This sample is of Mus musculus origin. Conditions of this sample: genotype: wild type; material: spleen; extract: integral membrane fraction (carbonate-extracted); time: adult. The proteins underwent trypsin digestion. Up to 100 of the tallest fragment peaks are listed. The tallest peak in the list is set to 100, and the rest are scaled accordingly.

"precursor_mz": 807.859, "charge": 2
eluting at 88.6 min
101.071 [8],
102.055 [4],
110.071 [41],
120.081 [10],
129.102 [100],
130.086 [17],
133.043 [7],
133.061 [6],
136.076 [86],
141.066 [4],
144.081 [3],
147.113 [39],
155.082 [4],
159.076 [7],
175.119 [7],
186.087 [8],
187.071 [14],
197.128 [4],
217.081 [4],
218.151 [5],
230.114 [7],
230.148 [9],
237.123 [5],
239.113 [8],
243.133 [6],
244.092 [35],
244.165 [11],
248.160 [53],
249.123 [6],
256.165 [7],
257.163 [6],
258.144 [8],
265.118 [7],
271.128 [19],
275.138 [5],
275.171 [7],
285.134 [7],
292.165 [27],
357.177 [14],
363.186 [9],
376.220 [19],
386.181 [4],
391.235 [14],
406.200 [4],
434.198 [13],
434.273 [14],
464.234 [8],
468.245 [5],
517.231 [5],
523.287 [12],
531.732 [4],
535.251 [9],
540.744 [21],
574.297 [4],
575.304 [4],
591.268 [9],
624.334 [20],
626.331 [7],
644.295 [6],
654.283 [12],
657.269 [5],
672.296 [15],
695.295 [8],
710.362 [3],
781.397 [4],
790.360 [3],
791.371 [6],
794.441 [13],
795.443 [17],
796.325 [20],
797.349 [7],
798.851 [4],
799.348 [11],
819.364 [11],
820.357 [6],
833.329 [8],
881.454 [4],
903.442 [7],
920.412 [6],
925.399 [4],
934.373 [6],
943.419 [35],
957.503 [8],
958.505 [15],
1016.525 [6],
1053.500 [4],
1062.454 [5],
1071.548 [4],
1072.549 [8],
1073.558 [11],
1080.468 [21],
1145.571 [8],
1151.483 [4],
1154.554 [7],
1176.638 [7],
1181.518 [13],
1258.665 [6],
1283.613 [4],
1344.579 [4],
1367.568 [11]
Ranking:
1. (+27.99)-EIYTHFTC(+57.02)ATDTK: probable
Modified residues: formylation on the N-terminus and carbamidomethylation on C8
Formula: C70H103N17O25S
Bond coverage: 10 of 12
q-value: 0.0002
Order not fixed by the main ion series: E1-I2, C8-A9
Peak labels:
| m/z | ion |
|---|---|
| 102.055 | immonium E |
| 110.071 | immonium H |
| 120.081 | immonium F |
| 129.102 | y1-H2O |
| 130.086 | y1-NH3 |
| 133.043 | immonium C(cam) |
| 136.076 | immonium Y |
| 147.113 | y1 |
| 217.081 | TD internal |
| 230.148 | y2-H2O |
| 237.123 | YT-CO internal |
| 239.113 | TH internal |
| 243.133 | a2 |
| 248.160 | y2 |
| 249.123 | FT internal |
| 265.118 | YT internal |
| 271.128 | b2 |
| 285.134 | HF internal |
| 363.186 | y3 |
| 386.181 | THF internal |
| 406.200 | a3 |
| 434.198 | b3 |
| 464.234 | y4 |
| 517.231 | b4-H2O |
| 531.732 | y9-H2O^2 |
| 540.744 | y9^2 |
| 591.268 | y10^2 |
| 654.283 | b5-H2O |
| 672.296 | b5 |
| 695.295 | y6 |
| 791.371 | a6 |
| 798.851 | p-H2O^2 |
| 799.348 | p-NH3^2 |
| 819.364 | b6 |
| 920.412 | b7 |
| 925.399 | y8-H2O |
| 943.419 | y8 |
| 1080.468 | y9 |
| 1151.483 | b9 |
| 1181.518 | y10 |
| 1344.579 | y11 |
| 1367.568 | b11 |